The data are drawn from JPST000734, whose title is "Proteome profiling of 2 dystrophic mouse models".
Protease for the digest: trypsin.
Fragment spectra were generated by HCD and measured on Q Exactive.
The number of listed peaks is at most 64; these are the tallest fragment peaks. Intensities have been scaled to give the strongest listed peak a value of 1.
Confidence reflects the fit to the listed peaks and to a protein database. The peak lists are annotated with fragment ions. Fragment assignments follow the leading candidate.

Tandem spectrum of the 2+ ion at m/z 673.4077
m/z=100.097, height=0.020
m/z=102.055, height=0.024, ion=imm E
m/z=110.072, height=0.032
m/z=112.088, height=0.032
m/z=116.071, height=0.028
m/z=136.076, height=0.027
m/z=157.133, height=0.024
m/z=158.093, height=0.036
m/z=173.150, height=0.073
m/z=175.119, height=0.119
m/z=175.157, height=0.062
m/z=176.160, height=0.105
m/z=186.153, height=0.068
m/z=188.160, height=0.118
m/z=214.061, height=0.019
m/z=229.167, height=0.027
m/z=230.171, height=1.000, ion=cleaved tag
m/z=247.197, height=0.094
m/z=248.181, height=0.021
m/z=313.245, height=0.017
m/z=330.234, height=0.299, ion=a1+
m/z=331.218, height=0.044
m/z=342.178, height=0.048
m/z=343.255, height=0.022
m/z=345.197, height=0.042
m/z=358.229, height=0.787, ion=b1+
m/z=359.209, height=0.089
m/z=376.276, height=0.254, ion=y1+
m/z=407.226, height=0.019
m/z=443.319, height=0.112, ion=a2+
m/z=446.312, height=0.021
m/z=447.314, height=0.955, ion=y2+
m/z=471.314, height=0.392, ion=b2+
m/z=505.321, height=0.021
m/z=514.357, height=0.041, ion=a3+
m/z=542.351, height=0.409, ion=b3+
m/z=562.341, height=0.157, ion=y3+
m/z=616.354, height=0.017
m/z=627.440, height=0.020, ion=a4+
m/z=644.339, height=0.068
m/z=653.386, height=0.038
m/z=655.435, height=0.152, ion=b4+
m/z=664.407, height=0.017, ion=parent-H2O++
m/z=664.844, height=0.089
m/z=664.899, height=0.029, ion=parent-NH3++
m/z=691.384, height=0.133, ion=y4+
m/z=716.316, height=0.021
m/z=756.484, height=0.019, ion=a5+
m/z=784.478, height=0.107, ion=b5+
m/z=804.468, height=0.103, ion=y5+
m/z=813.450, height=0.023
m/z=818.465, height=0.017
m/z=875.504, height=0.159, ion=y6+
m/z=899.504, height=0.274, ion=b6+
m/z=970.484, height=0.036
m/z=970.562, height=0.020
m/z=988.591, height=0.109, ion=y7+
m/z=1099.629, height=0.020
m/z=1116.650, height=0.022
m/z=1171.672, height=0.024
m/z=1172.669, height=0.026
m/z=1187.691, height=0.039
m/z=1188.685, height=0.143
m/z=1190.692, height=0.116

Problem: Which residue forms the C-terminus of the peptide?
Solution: Lysine, K.

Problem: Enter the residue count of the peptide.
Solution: Residues: 8.

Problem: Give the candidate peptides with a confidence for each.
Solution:
  [TMT6plex]-QLALEDAK[TMT6plex] | 0.99

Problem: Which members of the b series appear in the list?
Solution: b1, b2, b3, b4, b5 and b6.

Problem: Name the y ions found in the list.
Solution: y1, y2, y3, y4, y5, y6 and y7.

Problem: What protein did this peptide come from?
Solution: La-related protein 1 (Larp1, Q6ZQ58), residues 914 to 921.

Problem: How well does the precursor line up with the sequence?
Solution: Error in ppm: -0.8 (calculated m/z 673.4082).